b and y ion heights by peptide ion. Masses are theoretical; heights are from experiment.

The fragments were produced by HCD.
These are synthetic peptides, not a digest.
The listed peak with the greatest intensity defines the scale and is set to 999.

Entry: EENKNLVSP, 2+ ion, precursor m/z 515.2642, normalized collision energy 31
116.071 999 y1
203.103 789 y2
615.273 60 b5
728.357 140 b6
827.426 100 b7

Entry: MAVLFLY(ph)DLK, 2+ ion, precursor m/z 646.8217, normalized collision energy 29
147.113 40 y1
203.085 639 b2
260.197 70 y2
302.153 619 b3
375.224 30 y3
415.237 90 b4
618.253 190 y4
731.338 400 y5
878.406 999 y6
991.490 759 y7
1090.558 340 y8
1161.596 140 y9

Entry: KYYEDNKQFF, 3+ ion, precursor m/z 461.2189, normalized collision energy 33
166.086 999 y1
292.166 90 b2
313.155 90 y2
455.229 190 b3
471.222 30 b7 2+
535.251 50 b8 2+
569.308 50 y4
584.271 60 b4
699.298 130 b5
813.341 100 b6
941.436 150 b7

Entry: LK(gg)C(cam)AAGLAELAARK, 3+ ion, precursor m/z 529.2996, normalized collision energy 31
147.113 330 y1
279.690 180 y5 2+
344.211 140 y6 2+
356.229 170 b2
358.181 110 b6 2+
374.251 240 y3
379.730 420 y7 2+
414.723 240 b7 2+
445.288 909 y4
450.242 170 b8 2+
464.782 70 y9 2+
500.301 120 y10 2+
514.763 70 b9 2+
516.260 60 b3
535.819 130 y11 2+
558.372 799 y5
587.297 50 b4
606.824 70 b11 2+
615.835 999 y12 2+
658.334 160 b5
687.415 929 y6
715.356 889 b6
736.904 519 y13 2+
758.452 929 y7
828.440 400 b7
899.477 180 b8
928.557 130 y9
999.595 130 y10
1028.519 210 b9

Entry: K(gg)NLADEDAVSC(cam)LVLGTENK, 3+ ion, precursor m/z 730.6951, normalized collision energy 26
147.113 190 y1
261.156 260 y2
390.198 120 y3
450.707 190 b7 2+
486.225 220 b8 2+
491.246 210 y4
535.759 240 b9 2+
541.309 70 b4
548.267 909 y5
579.275 130 b10 2+
656.336 120 b5
659.291 90 b11 2+
661.352 999 y6
703.353 100 y13 2+
715.833 220 b12 2+
760.420 549 y7
765.367 110 b13 2+
785.379 100 b6
873.504 370 y8
900.406 180 b7
971.443 759 b8
1033.535 340 y9
1070.511 380 b9
1120.567 559 y10
1219.635 140 y11

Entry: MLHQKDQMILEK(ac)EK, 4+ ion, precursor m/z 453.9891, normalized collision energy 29
147.113 190 y1
245.132 40 b2
276.155 190 y2
288.155 30 y4 2+
338.162 30 b8 3+
344.697 110 y5 2+
382.191 190 b3
441.219 260 b7 2+
446.261 649 y3
506.739 689 b8 2+
510.249 80 b4
563.281 320 b9 2+
575.304 919 y4
688.388 999 y5
801.472 90 y6
881.430 130 b7
1012.470 110 b8
1125.554 40 b9

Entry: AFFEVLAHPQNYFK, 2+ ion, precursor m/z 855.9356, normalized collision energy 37
147.113 160 y1
219.113 529 b2
294.181 180 y2
366.181 270 b3
457.245 80 y3
458.240 10 b8 2+
467.233 90 y7 2+
495.224 240 b4
559.293 20 y9 2+
571.287 180 y4
594.292 90 b5
608.827 10 y10 2+
699.346 80 y5
707.376 50 b6
746.883 20 y12 2+
778.413 60 b7
796.399 999 y6
933.458 110 y7
1004.495 130 y8
1117.579 130 y9
1140.584 10 b10
1216.647 80 y10
1254.627 30 b11
1345.690 40 y11
1417.690 10 b12
1492.758 30 y12

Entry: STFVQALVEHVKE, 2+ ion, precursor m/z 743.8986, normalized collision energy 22
148.060 90 y1
189.087 100 b2
276.155 999 y2
336.155 729 b3
375.224 240 y3
435.224 659 b4
512.283 410 y4
526.790 120 y9 2+
563.282 250 b5
576.325 360 y10 2+
606.325 70 b11 2+
634.320 310 b6
641.325 659 y5
649.859 909 y11 2+
670.372 529 b12 2+
700.383 80 y12 2+
740.394 749 y6
747.404 310 b7
846.472 170 b8
853.478 539 y7
924.515 849 y8
975.515 140 b9
1052.573 959 y9
1112.573 230 b10
1151.642 310 y10
1211.642 679 b11
1298.710 100 y11

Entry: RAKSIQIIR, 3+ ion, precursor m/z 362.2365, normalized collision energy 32
175.119 719 y1
201.147 20 y3 2+
222.140 160 b4 2+
228.146 180 b2
278.682 30 b5 2+
288.203 440 y2
342.711 10 b6 2+
356.240 430 b3
401.287 899 y3
443.272 280 b4
529.346 999 y4
556.357 80 b5
642.430 100 y5
684.415 40 b6
729.462 60 y6